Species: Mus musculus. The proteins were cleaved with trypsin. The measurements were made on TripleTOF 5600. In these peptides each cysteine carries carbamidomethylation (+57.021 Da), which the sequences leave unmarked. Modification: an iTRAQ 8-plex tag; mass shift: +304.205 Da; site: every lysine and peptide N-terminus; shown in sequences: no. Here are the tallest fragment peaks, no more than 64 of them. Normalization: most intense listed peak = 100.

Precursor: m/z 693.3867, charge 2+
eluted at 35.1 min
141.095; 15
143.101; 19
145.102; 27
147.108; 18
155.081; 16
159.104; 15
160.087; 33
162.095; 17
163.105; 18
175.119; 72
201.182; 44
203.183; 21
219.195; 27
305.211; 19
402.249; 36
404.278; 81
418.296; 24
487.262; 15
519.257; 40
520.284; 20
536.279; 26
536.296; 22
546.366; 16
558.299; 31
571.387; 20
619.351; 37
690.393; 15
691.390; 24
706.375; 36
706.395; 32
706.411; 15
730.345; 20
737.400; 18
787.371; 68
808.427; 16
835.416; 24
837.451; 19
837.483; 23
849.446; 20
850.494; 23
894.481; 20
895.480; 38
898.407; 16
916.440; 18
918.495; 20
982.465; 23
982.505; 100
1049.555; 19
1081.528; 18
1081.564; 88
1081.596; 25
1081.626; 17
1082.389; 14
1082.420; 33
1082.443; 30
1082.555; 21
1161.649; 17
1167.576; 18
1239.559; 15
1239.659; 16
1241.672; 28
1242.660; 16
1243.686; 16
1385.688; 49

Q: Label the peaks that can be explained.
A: 175.119: y1, 305.211: whole tag, 404.278: b1, 519.257: y4-NH3, 536.279: y4, 706.395: y6, 737.400: b4, 835.416: y7, 850.494: b5, 982.505: y8

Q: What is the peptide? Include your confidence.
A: VFEGIPTYR (firm)

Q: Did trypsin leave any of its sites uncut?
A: No.